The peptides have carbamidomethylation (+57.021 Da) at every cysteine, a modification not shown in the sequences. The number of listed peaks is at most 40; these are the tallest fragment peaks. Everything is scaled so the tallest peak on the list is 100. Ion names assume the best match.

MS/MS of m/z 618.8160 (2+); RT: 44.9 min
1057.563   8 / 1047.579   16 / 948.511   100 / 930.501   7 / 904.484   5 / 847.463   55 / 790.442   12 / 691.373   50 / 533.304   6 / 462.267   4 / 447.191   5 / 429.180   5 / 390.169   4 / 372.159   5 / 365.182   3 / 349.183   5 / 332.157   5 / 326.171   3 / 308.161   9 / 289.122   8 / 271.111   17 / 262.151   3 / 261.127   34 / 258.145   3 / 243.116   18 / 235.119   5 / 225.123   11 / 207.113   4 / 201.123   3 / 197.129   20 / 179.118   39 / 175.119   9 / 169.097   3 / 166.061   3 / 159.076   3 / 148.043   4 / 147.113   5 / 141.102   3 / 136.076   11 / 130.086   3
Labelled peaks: 175.119 is y1 +R, 262.151 is y2 +S, 349.183 is y3 +S, 462.267 is y4 +L, 533.304 is y5 +A, 691.373 is y7 +AS, 790.442 is y8 +V, 847.463 is y9 +G, 948.511 is y10 +T, 1047.579 is y11 +V, 289.122 is b2 +[Acetyl]-M[Oxidation]V, 390.169 is b3 +T, 447.191 is b4 +G, 332.157 is y3-NH3, 930.501 is y10-H2O, 225.123 is b2-CH4SO, 271.111 is b2-H2O, 326.171 is b3-CH4SO, 372.159 is b3-H2O, 429.180 is b4-H2O, 261.127 is a2, 159.076 is internal TG, 201.123 is internal VT, 258.145 is internal VTG
Interpretation: [Acetyl]-M[Oxidation]VTGVASALSSR (secure, 99%)
PTMs: acetylation on the N-terminus and oxidation on M1
Chemical formula: C50H89N15O19S
Calculated mass: 1235.6180 Da
Precursor mass error: -0.4 ppm
Share of listed intensity explained: 73%
Cleavages seen: 10 of 11
Protein match: Hemoglobin subunit gamma-2 (HBG2, P69892)
Position in protein: 134-145
Protein's organism: Homo sapiens
Measured neutral mass: 1235.617 Da
Order not shown by the fragments: A6-S7

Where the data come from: The sample analysed here came from Homo sapiens. Experimental condition: clinical group: histologically normal; time: fetal; material: heart; extract: SDS-PAGE gel protein fractionation; method: gel fractionation, LTQ Orbitrap Velos; fraction: 23. Proteolytic enzyme: trypsin. For these spectra the fragmentation method was HCD.